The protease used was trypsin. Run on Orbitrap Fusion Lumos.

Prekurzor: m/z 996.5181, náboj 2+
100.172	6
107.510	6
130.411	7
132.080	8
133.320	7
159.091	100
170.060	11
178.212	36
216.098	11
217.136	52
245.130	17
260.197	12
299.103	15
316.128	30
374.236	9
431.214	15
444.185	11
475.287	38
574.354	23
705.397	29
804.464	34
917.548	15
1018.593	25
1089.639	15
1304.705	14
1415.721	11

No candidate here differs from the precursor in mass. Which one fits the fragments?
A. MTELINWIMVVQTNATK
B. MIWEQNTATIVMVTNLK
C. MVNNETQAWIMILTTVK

The answer is B, MIWEQNTATIVMVTNLK.

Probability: 99%
Assigned peaks: y2+ 260.197, y3+ 374.236, y4+ 475.287, y5+ 574.354, y6+ 705.397, y7+ 804.464, y8+ 917.548, y9+ 1018.593, y10+ 1089.639, y12+ 1304.705, b2+ 245.130, b3+ 431.214, a2+ 217.136, int NT 216.098, int WE 316.128, int WEQ 444.185, immonium W 159.091